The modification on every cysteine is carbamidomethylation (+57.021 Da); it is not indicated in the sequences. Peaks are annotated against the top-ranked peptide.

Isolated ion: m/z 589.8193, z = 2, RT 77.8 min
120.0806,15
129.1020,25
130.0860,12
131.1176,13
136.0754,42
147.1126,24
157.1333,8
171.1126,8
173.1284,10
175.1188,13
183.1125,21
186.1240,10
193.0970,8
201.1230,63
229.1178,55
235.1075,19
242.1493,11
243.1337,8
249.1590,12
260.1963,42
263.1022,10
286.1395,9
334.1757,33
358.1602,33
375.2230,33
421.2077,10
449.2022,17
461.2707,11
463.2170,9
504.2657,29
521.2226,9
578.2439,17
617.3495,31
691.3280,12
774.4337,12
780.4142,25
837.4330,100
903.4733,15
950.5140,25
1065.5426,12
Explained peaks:
- y1 +K, 147.1126
- y2 +L, 260.1963
- y3 +D, 375.2230
- y4 +E, 504.2657
- y5 +I, 617.3495
- y6 +Y, 780.4142
- y7 +G, 837.4330
- y8 +I, 950.5140
- y9 +N[Deamidated], 1065.5426
- b2 +LN[Deamidated], 229.1178
- y1-H2O, 129.1020
- y1-NH3, 130.0860
- a2, 201.1230
- int. IG, 171.1126
- int. IE, 243.1337
- int. N[Deamidated]IG, 286.1395
- int. IGY, 334.1757
- int. IED, 358.1602
- int. N[Deamidated]IGY, 449.2022
- int. GYIE, 463.2170
- int. YIED, 521.2226
- Imm-Y, 136.0754
ID: LN[Deamidated]IGYIEDLK
Probability correct: 99%
Molecular formula: C54H87N11O18; Mass error: +0.8 ppm; Intensity explained: 74%; Bonds covered: 9 of 9; Source protein: Plasminogen activator inhibitor 2 (SERPINB2, P05120); Protein positions: 241-250; Measured neutral mass: 1177.624 Da

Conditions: Species sampled: Homo sapiens. The sample: clinical group: histologically normal; time: fetal; material: placenta; extract: basic reversed-phase peptide fractionation; method: basic reversed-phase fractionation, LTQ Orbitrap Elite; fraction: 06. Protease for the digest: trypsin. Which fragmentation method? HCD.